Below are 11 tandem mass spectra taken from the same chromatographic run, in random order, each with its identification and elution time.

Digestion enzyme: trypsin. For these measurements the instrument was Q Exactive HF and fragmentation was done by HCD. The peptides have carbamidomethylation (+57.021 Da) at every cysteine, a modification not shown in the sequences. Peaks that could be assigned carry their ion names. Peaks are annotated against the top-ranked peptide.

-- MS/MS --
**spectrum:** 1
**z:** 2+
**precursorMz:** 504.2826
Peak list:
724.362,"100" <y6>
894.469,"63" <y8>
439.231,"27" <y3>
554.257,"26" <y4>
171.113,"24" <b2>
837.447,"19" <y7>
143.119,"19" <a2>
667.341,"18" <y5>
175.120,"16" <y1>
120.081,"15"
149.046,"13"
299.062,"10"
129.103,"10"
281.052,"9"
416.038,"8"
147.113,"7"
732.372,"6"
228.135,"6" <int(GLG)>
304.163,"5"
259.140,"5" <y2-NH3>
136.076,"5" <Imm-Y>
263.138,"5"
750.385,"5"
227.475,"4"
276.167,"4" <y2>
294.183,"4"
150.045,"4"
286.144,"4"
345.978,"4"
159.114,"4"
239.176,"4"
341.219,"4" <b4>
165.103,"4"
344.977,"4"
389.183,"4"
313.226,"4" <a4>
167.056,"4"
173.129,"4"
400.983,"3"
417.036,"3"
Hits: {"LGLGLDYTR": 0.99}
RT (min): 21.6

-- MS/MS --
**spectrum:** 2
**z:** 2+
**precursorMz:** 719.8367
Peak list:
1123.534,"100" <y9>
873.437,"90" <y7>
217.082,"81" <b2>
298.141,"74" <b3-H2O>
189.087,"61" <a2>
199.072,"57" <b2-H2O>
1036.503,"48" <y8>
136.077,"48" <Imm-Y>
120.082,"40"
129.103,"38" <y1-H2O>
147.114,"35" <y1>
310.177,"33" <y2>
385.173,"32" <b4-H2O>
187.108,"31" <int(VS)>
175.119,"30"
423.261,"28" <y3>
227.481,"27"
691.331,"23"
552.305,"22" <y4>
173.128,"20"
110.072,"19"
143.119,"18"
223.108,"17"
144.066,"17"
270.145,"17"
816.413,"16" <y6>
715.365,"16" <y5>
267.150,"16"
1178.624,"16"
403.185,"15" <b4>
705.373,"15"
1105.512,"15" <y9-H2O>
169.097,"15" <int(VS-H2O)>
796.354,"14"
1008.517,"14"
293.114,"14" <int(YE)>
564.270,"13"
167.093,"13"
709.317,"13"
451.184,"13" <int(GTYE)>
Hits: {"DTVSYGTYELYK": 0.99}
RT (min): 20.4

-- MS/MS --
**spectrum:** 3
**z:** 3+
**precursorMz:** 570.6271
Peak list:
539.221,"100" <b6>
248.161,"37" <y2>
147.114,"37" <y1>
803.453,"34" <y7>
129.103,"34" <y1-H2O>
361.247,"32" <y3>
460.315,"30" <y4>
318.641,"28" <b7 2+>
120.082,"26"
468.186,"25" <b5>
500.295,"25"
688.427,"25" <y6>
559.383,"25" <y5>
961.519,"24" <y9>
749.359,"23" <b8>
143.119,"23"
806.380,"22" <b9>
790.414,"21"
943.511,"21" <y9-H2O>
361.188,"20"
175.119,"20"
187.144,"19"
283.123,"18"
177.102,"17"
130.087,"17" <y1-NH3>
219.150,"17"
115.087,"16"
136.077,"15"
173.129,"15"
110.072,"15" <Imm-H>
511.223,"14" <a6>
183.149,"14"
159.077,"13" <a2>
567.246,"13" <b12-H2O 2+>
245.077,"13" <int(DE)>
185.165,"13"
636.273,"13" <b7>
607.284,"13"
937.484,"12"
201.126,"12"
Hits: {"ADSHGAPLGTDEVVLTK": 0.99}
RT (min): 18.1

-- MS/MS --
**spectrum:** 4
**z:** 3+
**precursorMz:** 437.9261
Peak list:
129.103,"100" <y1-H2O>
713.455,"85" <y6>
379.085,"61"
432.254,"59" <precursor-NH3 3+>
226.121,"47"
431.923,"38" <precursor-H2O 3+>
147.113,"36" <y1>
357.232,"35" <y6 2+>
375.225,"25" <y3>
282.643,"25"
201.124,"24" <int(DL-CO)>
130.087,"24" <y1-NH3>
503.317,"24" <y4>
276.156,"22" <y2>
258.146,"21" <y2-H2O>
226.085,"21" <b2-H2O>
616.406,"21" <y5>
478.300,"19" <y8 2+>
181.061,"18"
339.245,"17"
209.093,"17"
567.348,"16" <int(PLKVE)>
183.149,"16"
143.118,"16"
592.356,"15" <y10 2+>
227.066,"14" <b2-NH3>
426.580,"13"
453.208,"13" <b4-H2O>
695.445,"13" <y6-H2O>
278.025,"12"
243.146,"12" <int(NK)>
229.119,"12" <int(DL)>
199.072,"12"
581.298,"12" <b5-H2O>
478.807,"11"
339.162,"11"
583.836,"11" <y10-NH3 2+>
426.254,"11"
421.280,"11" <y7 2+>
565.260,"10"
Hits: {"QDLNKPLKVEK": 0.99}
RT (min): 11.1

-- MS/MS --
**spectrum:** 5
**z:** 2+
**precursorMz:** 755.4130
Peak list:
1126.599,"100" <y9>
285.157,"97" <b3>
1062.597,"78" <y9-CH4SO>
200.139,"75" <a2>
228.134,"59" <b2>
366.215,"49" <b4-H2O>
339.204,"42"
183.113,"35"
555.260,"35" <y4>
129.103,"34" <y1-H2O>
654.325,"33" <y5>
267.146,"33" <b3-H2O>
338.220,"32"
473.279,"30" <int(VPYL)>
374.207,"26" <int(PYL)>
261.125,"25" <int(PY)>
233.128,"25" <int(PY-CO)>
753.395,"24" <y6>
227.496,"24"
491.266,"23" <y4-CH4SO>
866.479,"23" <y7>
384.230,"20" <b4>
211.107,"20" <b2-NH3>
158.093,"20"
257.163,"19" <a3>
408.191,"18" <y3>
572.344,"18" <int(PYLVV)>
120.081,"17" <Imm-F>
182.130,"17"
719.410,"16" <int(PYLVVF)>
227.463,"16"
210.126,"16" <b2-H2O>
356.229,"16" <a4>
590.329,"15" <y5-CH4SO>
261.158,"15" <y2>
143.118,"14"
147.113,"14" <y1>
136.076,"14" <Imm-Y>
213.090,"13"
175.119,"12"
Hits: {"QVGVPYLVVFM(+15.99)NK": 0.99}
RT (min): 25.2

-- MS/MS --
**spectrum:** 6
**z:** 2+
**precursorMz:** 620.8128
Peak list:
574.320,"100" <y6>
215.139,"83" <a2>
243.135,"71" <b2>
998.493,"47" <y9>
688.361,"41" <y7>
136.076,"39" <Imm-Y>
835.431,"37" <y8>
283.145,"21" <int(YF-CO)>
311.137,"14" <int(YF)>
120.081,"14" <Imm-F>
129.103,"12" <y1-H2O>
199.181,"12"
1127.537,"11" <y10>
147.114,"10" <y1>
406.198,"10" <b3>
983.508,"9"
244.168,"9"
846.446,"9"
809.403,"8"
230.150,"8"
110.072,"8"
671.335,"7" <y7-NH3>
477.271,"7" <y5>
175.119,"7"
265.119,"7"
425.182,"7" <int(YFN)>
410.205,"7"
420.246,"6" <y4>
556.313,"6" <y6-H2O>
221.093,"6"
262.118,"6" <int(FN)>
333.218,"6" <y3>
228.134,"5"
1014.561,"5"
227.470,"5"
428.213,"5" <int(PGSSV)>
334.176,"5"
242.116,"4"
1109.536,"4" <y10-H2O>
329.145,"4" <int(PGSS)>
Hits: {"LEYFNPGSSVK": 0.99}
RT (min): 19.2

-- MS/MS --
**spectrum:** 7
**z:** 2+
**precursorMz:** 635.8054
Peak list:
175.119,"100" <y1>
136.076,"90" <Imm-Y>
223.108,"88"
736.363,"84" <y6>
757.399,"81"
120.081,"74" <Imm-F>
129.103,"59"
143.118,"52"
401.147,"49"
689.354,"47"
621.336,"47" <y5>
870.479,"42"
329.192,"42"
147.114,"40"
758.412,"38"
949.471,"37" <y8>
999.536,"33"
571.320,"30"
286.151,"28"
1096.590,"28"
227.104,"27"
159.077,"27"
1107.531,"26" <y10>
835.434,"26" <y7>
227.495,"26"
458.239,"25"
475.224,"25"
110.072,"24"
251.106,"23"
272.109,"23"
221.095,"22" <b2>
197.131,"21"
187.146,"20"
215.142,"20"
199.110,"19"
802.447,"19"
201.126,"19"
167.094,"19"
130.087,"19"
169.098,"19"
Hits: {"YGTNVDALFDR": 0.99}
RT (min): 22.5

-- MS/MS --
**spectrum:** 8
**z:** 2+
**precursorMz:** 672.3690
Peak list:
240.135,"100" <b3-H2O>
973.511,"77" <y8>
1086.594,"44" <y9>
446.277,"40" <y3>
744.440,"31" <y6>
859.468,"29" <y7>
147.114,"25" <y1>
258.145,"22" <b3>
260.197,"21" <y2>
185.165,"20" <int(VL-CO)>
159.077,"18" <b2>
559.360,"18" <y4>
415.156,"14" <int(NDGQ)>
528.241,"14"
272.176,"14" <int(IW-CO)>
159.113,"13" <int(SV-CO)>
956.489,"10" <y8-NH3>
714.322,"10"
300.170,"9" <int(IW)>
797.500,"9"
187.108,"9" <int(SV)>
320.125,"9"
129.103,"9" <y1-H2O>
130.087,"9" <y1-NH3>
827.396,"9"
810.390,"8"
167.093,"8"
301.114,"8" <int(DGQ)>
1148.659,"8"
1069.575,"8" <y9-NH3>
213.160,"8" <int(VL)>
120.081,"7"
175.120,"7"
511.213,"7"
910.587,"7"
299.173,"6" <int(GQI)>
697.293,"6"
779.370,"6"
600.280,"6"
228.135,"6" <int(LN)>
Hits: {"ASVLNDGQIWIK": 0.99}
RT (min): 23.5

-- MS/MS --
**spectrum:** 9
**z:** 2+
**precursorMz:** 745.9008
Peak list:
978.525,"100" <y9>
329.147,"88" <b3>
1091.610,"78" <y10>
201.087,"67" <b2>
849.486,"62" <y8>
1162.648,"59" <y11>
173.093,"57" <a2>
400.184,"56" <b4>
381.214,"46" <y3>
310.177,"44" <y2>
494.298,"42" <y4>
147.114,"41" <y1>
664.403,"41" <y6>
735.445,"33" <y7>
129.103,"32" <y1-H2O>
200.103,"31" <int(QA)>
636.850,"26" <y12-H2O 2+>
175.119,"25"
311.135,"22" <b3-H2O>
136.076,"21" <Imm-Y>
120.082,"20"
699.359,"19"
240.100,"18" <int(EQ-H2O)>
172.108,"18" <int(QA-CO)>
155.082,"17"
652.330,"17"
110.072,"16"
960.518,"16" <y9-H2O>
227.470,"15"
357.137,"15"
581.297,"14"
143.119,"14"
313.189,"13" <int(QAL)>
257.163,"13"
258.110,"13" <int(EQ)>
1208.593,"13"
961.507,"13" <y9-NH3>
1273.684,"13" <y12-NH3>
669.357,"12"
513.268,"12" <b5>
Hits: {"AEQALENAGLLAYK": 0.99}
RT (min): 21.7

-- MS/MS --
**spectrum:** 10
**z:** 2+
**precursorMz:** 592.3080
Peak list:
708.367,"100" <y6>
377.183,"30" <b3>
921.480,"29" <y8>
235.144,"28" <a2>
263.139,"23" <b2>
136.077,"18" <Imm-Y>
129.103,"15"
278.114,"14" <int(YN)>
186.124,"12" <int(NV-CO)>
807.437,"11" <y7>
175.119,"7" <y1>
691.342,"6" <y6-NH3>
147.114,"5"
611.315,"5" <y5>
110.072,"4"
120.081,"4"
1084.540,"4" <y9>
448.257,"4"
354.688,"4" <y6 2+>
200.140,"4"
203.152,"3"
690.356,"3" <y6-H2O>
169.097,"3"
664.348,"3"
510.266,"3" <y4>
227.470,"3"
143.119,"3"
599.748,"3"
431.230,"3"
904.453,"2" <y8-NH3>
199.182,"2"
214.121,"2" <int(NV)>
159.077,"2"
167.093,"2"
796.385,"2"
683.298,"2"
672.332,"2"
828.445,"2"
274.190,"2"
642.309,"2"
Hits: {"VYNVPTAYTR": 0.99}
RT (min): 17.0

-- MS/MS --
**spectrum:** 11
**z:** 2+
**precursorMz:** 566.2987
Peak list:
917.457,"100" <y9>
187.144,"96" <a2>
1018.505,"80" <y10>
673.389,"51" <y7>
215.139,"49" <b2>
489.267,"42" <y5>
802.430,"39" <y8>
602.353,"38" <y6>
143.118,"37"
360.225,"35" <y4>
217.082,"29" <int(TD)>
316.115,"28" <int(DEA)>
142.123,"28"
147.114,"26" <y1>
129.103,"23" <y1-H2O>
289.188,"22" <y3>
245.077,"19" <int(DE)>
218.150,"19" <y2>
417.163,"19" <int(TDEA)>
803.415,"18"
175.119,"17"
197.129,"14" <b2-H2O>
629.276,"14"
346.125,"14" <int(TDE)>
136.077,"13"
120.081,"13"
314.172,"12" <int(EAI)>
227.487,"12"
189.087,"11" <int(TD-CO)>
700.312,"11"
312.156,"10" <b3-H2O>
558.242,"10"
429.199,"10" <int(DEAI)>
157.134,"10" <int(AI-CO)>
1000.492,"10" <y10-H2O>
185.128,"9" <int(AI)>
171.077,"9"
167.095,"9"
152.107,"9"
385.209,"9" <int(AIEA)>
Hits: {"ITDEAIEAAAK": 0.99}
RT (min): 15.6